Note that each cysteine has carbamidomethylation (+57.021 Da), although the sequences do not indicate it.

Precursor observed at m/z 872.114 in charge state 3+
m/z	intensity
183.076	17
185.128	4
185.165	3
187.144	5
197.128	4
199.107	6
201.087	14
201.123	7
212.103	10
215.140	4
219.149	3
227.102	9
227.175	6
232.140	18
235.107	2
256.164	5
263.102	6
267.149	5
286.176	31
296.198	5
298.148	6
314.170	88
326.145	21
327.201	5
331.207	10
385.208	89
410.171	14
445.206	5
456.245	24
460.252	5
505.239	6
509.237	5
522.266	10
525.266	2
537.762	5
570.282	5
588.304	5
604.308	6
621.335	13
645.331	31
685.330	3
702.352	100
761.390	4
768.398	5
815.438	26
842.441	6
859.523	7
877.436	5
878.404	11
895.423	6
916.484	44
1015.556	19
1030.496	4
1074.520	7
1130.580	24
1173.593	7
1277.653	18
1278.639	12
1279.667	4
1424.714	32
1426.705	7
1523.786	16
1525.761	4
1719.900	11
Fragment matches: 232.140 [y2 +GR]; 331.207 [y3 +V]; 460.252 [y4 +E]; 588.304 [y5 +Q]; 645.331 [y6 +G]; 702.352 [y7 +G]; 815.438 [y8 +I]; 916.484 [y9 +T]; 1015.556 [y10 +V]; 1130.580 [y11 +D]; 1277.653 [y12 +F]; 1424.714 [y13 +F]; 1523.786 [y14 +V]; 1719.900 [y16 +PV]; 201.087 [b2 +(+42.01)-SA]; 314.170 [b3 +L]; 385.208 [b4 +A]; 456.245 [b5 +A]; 570.282 [b6 +N]; 895.423 [b9 +PNN]; 685.330 [y7-NH3]; 183.076 [b2-H2O]; 878.404 [b9-NH3]; 1074.520 [b11-NH3]; 1173.593 [b12-NH3]; 286.176 [a3]; 185.128 [internal AL]; 187.144 [internal TI-CO]; 197.128 [internal PV]; 201.123 [internal VT]; 212.103 [internal NP]; 215.140 [internal TI]; 235.107 [internal FD-CO]; 256.164 [internal ALA]; 263.102 [internal FD]; 296.198 [internal PVV]; 326.145 [internal NPN]; 327.201 [internal ALAA]; 410.171 [internal FFD]; 509.237 [internal VFFD]; 522.266 [internal PNNPV]; 621.335 [internal PNNPVV]
Rank 1: (+42.01)-SALAANPNNPVVFFDVTIGGQEVGR (prob. 0.99)
Molecular formula: C116H180N32O37
Monoisotopic mass: 2613.3187 Da
Bond coverage: 19 of 24
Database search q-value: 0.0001
Protein: Peptidyl-prolyl cis-trans isomerase (PPIH, H1A3T3)
Position in protein: 2-26
Organism: Taeniopygia guttata
Residues the ladder does not order: S1-A2, P7-N9, P10-V11, G24-R25

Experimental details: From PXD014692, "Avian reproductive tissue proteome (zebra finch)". The sample material stems from Taeniopygia guttata. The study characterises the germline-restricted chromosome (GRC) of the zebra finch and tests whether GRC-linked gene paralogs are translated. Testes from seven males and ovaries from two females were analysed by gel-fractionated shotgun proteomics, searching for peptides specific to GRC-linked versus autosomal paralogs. Protein digestion was performed with trypsin. Setup: Q Exactive, HCD.